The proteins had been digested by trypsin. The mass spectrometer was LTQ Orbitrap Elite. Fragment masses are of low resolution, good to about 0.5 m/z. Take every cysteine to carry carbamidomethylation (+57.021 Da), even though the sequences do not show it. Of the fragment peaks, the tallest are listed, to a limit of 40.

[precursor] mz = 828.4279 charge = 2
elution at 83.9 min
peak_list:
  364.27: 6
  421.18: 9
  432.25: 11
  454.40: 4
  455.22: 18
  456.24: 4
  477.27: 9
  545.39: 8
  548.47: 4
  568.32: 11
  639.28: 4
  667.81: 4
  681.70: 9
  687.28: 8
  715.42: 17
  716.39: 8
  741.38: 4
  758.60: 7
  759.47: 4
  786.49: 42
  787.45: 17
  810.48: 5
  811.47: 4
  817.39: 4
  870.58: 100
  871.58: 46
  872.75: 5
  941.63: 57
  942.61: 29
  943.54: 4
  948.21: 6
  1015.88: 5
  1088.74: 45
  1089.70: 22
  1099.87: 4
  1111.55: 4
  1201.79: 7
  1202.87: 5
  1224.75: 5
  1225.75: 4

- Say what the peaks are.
  y(3) (432.25), y(4) (545.39), y(7) (870.58), y(8) (941.63), y(9) (1088.74), y(10) (1201.79), y(11)++ (681.70), b(3) (455.22), b(4) (568.32), b(5) (715.42), b(6) (786.49), b(9) (1111.55), b(10) (1224.75), b(3) isotope (456.24), b(5) isotope (716.39), b(6) isotope (787.45), y(7) isotope (871.58), y(8) isotope (942.61), y(9) isotope (1089.70), y(10) isotope (1202.87), b(10) isotope (1225.75)

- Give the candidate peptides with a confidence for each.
  #1 FFCLFAPEVLWAR (0.90)

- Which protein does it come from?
  Uncharacterized protein (Tb03.48K5.770, Q582N7), residues 420 to 432.